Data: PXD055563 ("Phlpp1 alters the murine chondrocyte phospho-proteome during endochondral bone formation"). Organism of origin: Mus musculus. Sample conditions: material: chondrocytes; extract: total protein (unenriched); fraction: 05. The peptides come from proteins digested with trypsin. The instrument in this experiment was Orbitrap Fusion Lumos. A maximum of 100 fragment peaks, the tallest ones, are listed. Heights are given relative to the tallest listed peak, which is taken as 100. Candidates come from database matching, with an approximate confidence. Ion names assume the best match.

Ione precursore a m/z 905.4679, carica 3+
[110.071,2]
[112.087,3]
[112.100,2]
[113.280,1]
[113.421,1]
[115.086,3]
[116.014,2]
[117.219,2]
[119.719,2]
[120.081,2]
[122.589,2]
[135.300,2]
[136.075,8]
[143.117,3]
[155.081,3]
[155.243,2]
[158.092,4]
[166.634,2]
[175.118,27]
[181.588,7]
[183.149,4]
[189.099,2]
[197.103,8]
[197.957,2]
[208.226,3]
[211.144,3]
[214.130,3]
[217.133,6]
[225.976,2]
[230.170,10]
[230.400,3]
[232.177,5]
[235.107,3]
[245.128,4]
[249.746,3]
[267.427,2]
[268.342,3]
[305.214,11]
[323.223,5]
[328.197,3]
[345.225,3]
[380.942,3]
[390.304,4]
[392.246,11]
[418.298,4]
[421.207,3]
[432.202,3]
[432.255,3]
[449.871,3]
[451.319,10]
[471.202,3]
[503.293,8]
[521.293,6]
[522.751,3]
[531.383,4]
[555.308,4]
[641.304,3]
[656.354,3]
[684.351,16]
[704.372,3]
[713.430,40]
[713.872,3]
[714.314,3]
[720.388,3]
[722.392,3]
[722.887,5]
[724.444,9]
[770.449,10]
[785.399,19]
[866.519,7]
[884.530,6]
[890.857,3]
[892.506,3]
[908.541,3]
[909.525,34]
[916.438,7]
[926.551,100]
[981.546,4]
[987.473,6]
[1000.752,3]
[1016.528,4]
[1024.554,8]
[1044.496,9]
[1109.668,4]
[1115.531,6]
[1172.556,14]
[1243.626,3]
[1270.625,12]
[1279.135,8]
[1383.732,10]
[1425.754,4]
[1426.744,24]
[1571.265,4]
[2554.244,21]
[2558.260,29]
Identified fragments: 175.118 y1 +R; 345.225 y3 +GI; 432.255 y4 +S; 503.293 y5 +A; 713.430 y7 +PL; 926.551 y9 +GR; 521.293 y10²⁺ +N[Deamidated]; 722.392 y14²⁺; 392.246 b1 +[TMTpro]-S; 555.308 b2 +Y; 684.351 b3 +E; 785.399 b4 +T; 916.438 b5 +M; 987.473 b6 +A; 1044.496 b7 +G; 1115.531 b8 +A; 1172.556 b9 +G; 158.092 y1-NH3; 328.197 y3-NH3; 908.541 y9-H2O; 909.525 y9-NH3; 1024.554 y10-NH3; 1425.754 y14-H2O; 1426.744 y14-NH3; 713.872 y14-NH3²⁺; 656.354 a3; 183.149 int PL-CO; 211.144 int PL; 214.130 int GR; 217.133 int PF-CO; 235.107 int FS; 245.128 int PF; 112.087 imm R-NH3; 120.081 imm F; 136.075 imm Y; 305.214 cleaved tag; 722.887 y14²⁺ M+1
Top candidate: [TMTpro]-SYETMAGAGVPFSAN[Deamidated]GRPLASGIR - 0.99
Modified residues: a TMTpro tag on the N-terminus and deamidation on N15 | Theoretical neutral mass: 2713.3818 Da | Precursor error: +0.0 ppm | Explained intensity: 60% | Bonds covered: 17 of 23 | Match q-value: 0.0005 | Observed mass: 2713.382 Da | Order not shown by the fragments: P11-A14, G16-R17, P18-L19, G22-I23